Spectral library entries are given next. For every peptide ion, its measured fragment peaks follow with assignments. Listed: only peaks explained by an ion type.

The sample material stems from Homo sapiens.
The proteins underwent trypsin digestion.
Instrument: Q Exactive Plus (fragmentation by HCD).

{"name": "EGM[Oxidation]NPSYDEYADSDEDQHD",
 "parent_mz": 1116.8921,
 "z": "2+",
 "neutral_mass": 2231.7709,
 "peaks": [[167.081, 3, "int(PS-H2O)"], [185.092, 8, "int(PS)"], [205.064, 5, "int(GM[Oxidation])"], [212.103, 4, "int(NP)"], [234.090, 5, "int(M[Oxidation]N-CO)"], [253.092, 4, "y2-H2O+"], [262.085, 22, "int(M[Oxidation]N)"], [270.108, 4, "b3-CH4SO+"], [271.103, 50, "y2+"], [316.096, 66, "b3-H2O+"], [319.107, 7, "int(GM[Oxidation]N)"], [334.106, 35, "b3+"], [381.150, 19, "y3-H2O+"], [382.134, 23, "y3-NH3+"], [384.149, 4, "b4-CH4SO+"], [399.162, 20, "y3+"], [430.139, 67, "b4-H2O+"], [431.126, 19, "b4-NH3+"], [448.151, 28, "b4+"], [463.181, 31, "int(PSYD)"], [514.191, 22, "y4+"], [528.179, 14, "b5-NH3+"], [545.200, 4, "b5+"], [592.224, 21, "int(PSYDE)"], [614.222, 6, "b6-H2O+"], [615.211, 14, "b6-NH3+"], [625.221, 8, "y5-H2O+"], [632.233, 6, "b6+"], [643.231, 27, "y5+"], [758.259, 19, "y6+"], [778.269, 14, "b7-NH3+"], [795.300, 13, "b7+"], [827.286, 7, "y7-H2O+"], [845.289, 65, "y7+"], [884.817, 5, "y15-NH3++"], [893.318, 53, "y15++"], [941.342, 6, "y16-H2O++"], [950.337, 5, "y16++"], [960.316, 60, "y8+"], [1013.339, 6, "y9-H2O+"], [1031.354, 64, "y9+"], [1194.413, 52, "y10+"], [1305.452, 18, "y11-H2O+"], [1323.457, 35, "y11+"], [1438.490, 94, "y12+"], [1601.556, 44, "y13+"], [1688.586, 32, "y14+"], [1767.643, 13, "y15-H2O+"], [1785.635, 100, "y15+"], [1899.672, 16, "y16+"]]}
Match confidence: 99%